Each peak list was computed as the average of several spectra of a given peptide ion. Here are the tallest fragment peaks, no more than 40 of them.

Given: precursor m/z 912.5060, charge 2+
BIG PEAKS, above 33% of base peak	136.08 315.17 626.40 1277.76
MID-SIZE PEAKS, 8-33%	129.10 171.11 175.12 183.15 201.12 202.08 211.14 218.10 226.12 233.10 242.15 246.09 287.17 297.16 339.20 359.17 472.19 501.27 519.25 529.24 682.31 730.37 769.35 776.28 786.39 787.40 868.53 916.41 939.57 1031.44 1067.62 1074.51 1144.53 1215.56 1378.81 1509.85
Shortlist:
  NSIMTPLQALEPLLQR	99%
Mods: none
Chemical formula: C80H138N22O24S
Calculated monoisotopic mass: 1822.9975 Da
Intensity explained: 62%
Cleavages seen: 9 of 15
Taxon: Escherichia coli
Residues whose order the peaks leave open: N1-S2, P6-L7, L10-E11, P12-Q15
Peaks accounted for: y1 (175.12), internal-PL-28 (183.15), internal-SI (201.12), b2 (202.08), internal-PL (211.14), internal-MT (233.10), internal-LQ (242.15), a3 (287.17), b3-18 (297.16), b3 (315.17), internal-PLQ (339.20), b5-18 (529.24), y5 (626.40), y7 (868.53), y8 (939.57), y9 (1067.62), y11 (1277.76), y12 (1378.81), y13 (1509.85)

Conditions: The sample was sourced from Escherichia coli. The method of fragmentation was HCD.